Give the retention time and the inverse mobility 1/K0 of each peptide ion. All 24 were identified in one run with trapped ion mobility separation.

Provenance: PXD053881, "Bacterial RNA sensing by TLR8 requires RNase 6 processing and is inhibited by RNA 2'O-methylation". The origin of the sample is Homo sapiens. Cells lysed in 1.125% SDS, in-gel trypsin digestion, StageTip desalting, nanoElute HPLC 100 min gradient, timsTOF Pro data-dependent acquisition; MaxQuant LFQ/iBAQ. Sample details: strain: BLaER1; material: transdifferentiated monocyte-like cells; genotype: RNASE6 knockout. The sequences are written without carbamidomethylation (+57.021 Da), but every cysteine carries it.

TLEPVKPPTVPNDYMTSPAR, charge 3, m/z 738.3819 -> 1/K0 0.867, RT 57.3 min
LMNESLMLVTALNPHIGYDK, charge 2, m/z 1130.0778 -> 1/K0 1.355, RT 83.4 min
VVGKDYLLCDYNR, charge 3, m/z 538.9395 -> 1/K0 0.794, RT 40.6 min
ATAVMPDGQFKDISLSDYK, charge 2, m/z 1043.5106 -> 1/K0 1.175, RT 65.4 min
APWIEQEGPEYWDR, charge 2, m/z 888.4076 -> 1/K0 1.074, RT 69.2 min
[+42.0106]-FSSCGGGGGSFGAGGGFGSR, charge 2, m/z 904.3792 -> 1/K0 1.071, RT 57.9 min
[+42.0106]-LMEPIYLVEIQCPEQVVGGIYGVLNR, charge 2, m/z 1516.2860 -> 1/K0 1.462, RT 95.3 min
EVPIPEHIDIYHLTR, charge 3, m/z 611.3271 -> 1/K0 0.866, RT 67.1 min
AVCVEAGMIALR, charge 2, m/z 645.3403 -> 1/K0 0.994, RT 62.1 min
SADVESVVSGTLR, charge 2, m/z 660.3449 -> 1/K0 0.940, RT 55.6 min
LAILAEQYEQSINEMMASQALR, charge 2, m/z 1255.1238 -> 1/K0 1.310, RT 88.4 min
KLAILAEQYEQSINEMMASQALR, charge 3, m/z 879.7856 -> 1/K0 0.964, RT 85.1 min
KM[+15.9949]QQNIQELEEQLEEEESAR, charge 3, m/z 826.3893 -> 1/K0 0.903, RT 65.1 min
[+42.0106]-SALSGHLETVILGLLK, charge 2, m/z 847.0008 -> 1/K0 1.112, RT 93.1 min
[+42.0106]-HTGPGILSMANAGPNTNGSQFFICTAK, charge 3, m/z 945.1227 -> 1/K0 1.002, RT 81.2 min
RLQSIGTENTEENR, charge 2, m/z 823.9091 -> 1/K0 1.036, RT 10.3 min
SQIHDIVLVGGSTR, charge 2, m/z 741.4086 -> 1/K0 1.013, RT 37.7 min
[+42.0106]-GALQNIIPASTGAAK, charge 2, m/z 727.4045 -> 1/K0 0.987, RT 56.4 min
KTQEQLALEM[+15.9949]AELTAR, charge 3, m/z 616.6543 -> 1/K0 0.875, RT 45.9 min
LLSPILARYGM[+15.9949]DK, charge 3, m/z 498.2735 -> 1/K0 0.751, RT 68.7 min
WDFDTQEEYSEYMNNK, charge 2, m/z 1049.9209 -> 1/K0 1.140, RT 69.6 min
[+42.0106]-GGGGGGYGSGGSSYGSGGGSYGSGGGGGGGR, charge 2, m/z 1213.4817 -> 1/K0 1.167, RT 17.5 min
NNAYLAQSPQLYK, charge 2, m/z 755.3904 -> 1/K0 1.016, RT 43.3 min
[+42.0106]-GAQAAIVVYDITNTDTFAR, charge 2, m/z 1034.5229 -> 1/K0 1.256, RT 84.6 min